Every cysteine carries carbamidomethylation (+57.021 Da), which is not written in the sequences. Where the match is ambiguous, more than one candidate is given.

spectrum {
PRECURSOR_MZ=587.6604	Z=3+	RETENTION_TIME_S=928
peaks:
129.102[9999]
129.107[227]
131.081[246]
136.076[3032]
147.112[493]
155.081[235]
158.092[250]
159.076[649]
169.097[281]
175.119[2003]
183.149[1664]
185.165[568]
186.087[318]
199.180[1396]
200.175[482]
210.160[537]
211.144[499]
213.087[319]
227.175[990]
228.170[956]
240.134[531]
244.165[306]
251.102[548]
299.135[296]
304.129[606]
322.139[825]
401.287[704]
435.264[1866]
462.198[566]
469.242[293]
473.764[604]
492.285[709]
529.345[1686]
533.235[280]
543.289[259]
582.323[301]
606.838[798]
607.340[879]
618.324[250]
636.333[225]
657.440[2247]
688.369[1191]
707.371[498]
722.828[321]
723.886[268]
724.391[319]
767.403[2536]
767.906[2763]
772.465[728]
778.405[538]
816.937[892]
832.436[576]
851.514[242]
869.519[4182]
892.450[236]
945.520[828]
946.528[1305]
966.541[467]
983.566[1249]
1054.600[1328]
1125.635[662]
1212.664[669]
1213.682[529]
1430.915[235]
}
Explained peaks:
131.081: internal SA-CO
136.076: immonium Y
158.092: y1-NH3+
159.076: internal SA
175.119: y1+
186.087: internal AN
199.180: internal II-CO
200.175: a2+
210.160: b2-H2O+
211.144: b2-NH3+
213.087: internal PD
227.175: internal II
228.170: b2+
251.102: internal YS
304.129: internal SAY-H2O
322.139: internal SAY
401.287: y3+
435.264: y7++
469.242: internal PDKQ
492.285: y8++
529.345: y4+
582.323: internal PDKQI
606.838: y11++
607.340: y11++ M+1
618.324: b6-H2O+
636.333: b6+
657.440: y5+
688.369: y12++
707.371: b7+
723.886: y13++
724.391: y13++ M+1
767.403: y14++
767.906: y14++ M+1
772.465: y6+
778.405: b8+
816.937: y15++
851.514: y7-H2O+
869.519: y7+
892.450: b9+
966.541: y8-NH3+
983.566: y8+
1054.600: y9+
1125.635: y10+
1212.664: y11+
ID: KVSAYSAANPDKQIIR
Probability correct: 0.99
Lower-ranked matches: none
Calculated mass: 1759.9581 Da; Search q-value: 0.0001; From protein: LL-diaminopimelate aminotransferase (dapL, C7GD62); Residues: 23-38; Organism: Roseburia intestinalis; Observed mass: 1759.959 Da; Residues the ladder does not order: none

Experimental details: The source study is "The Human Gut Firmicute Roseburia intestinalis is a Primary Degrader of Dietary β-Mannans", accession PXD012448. Source species: Roseburia intestinalis L1-82. Experimental condition: strain: L1-82; genome: PRJNA30005; medium: YCFA with 0.5% glucose; time: mid-exponential phase. Cleaved with trypsin. Fragment spectra were generated by HCD and measured on Q Exactive.